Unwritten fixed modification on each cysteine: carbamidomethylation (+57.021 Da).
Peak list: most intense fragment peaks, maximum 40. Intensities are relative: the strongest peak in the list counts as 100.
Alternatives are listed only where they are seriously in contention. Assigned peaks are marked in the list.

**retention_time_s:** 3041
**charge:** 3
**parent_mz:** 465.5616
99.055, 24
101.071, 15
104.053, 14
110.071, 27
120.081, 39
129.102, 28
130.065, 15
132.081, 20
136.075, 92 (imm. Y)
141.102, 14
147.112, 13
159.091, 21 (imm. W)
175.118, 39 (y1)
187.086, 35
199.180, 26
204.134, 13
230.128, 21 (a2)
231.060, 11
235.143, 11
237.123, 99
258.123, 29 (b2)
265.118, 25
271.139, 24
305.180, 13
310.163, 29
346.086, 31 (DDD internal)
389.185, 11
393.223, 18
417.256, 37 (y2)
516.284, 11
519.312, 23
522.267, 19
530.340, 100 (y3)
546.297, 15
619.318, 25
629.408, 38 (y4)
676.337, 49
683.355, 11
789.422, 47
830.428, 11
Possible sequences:
1. AWDDDYVLK(gg)R [99%]
Modifications: a diglycine remnant of ubiquitin on K9
Theoretical neutral mass: 1393.6626 Da
Error: +0.2 ppm
Share of listed intensity explained: 36%
Bond coverage: 5 of 9
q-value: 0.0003
Taxon: Mus musculus
Measured neutral mass: 1393.663 Da
Residues the ladder does not order: A1-W2, D3-Y6

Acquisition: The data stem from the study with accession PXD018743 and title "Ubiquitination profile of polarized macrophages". Origin (species): Mus musculus. Sample details: material: macrophages; treatment: interleukin-4; extract: K-ε-GG ubiquitin remnant peptide enrichment. Digest: trypsin. Recorded with HCD fragmentation (instrument: Q Exactive).